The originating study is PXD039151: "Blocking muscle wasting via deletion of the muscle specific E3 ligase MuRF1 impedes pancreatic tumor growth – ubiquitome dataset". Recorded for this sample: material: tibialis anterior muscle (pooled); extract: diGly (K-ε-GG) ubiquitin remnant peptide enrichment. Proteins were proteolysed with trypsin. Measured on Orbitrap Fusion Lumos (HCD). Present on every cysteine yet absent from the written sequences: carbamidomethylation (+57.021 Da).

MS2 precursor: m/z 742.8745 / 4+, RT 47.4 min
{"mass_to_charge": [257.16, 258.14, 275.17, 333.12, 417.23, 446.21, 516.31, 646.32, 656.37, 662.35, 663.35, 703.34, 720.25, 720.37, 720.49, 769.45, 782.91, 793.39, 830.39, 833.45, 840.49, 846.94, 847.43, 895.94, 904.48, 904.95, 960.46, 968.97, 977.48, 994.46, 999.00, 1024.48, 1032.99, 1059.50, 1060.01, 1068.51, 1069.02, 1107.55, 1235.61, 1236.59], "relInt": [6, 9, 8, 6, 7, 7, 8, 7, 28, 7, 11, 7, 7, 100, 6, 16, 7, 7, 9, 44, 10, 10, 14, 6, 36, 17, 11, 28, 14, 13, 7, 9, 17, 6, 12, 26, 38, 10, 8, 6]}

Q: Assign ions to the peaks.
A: y2 +QK = 275.17; y4 +QL = 516.31; y5 +M[Oxidation] = 663.35; y6 +G = 720.37; y7 +L = 833.45; y7^2 = 417.23; y8 +A = 904.48; y12^2 = 703.34; b5 = 662.35; b6 +M = 793.39; b8 +SN = 994.46; b9 +L = 1107.55; b10 +Q = 1235.61; b14^2 = 846.94; b16^2 +DE = 968.97; b16^3 = 646.32; b17^2 +Q = 1032.99; b18^2 +A = 1068.51; y2-18 = 257.16; y2-17 = 258.14; y6-64 = 656.37; y7-64 = 769.45; y8-64 = 840.49; b15-17^2 = 895.94; b16-17^2 = 960.46; b17-17^2 = 1024.48; b18-18^2 = 1059.50; b18-17^2 = 1060.01; internal-MSN = 333.12; internal-MSNL = 446.21

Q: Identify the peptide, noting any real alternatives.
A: KKEFEMSNLQSKIEDEQALGM[Oxidation]QLQK
Probability correct: 0.99
Could also be: -

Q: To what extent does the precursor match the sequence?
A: Since the calculated m/z is 742.8743, the error works out to +0.2 ppm.

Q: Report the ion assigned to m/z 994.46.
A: m/z 994.46 = b8; the first 8 residues (KKEFEMSN), charge 1+.

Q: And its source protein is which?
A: Myosin-4 (Myh4, Q5SX39), residues 1086 to 1110 (other genes whose proteins hold it: 1).